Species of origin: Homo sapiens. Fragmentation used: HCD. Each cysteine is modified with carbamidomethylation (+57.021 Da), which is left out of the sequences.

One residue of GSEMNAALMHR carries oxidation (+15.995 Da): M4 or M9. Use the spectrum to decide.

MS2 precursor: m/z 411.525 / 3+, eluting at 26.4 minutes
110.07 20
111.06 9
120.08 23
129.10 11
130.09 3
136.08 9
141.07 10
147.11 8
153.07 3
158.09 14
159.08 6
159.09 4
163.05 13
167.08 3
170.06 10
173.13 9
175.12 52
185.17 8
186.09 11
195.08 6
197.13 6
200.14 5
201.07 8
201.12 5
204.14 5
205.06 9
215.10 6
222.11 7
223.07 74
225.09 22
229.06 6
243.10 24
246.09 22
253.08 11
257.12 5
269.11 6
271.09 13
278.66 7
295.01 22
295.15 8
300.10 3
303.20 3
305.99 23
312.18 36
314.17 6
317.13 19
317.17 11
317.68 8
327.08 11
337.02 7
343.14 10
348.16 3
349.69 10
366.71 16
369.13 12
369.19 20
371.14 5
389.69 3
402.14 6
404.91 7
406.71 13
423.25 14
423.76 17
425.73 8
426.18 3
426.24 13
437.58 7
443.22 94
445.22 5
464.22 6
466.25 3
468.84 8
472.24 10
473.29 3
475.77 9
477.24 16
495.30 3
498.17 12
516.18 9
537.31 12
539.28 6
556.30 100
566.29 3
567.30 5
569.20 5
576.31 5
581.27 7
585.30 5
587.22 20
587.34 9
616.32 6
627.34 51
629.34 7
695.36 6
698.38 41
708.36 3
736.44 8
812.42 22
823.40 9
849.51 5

The assignment to M4 agrees with y_3 at 443.22, y_4 at 556.30 and y_5 at 627.34, while the assignment to M9 does not. Answer: M4 (GSEM[Oxidation]NAALMHR).

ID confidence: fairly high, 90%
Peak annotations: 110.07: imm(H); 158.09: y_1-17; 175.12: y_1; 222.11: y_3^2+; 257.12: NAA internal; 278.66: y_4^2+; 295.15: y_2-17; 312.18: y_2; 314.17: y_5^2+; 349.69: y_6^2+; 406.71: y_7^2+; 443.22: y_3; 539.28: y_4-17; 556.30: y_4; 627.34: y_5; 698.38: y_6; 812.42: y_7